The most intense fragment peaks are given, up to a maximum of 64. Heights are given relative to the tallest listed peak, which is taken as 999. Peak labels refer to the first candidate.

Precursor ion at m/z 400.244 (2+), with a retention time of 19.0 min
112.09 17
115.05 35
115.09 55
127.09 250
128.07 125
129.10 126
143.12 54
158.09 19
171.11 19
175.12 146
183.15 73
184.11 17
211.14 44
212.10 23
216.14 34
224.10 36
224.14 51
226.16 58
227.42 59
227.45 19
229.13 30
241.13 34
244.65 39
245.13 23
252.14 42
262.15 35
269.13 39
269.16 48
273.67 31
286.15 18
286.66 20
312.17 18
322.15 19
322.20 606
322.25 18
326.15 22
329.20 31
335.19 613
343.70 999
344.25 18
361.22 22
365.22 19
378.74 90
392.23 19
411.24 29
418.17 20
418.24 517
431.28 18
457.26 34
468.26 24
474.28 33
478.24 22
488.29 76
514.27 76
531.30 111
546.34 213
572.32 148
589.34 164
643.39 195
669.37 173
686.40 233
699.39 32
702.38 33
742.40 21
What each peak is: 112.09 = immonium R-NH3; 158.09 = y1-NH3; 175.12 = y1; 183.15 = a2; 211.14 = b2; 229.13 = int K[+43.0058]G; 245.13 = y2-NH3; 262.15 = y2; 269.16 = int PK[+43.0058]; 286.66 = y5-NH3++; 335.19 = y6-NH3++; 343.70 = y6++; 361.22 = y3; 365.22 = b3-NH3; 418.24 = y4; 572.32 = y5-NH3; 589.34 = y5; 669.37 = y6-NH3; 686.40 = y6
Sequence: IPK[+43.0058]GVSR
ID confidence: very likely
Formula: C34H62N12O10 | Explained intensity: 53% | Bonds covered: 6 of 6 | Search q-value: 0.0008 | Taxon: Homo sapiens | Measured neutral mass: 798.473 Da | Stretches of unproven order: none

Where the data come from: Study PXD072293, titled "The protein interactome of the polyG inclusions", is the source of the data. Sample organism: Homo sapiens. Sample conditions: strain: HEK293T; material: cells; genotype: nuclear polyG-EGFP overexpression; treatment: transfection with polyG-EGFP plasmid; time: 48 hours post transfection; extract: purified sarcosyl-insoluble inclusion fraction. Protein cleavage by trypsin. The mass spectrometer used was timsTOF Pro, with HCD as the fragmentation method.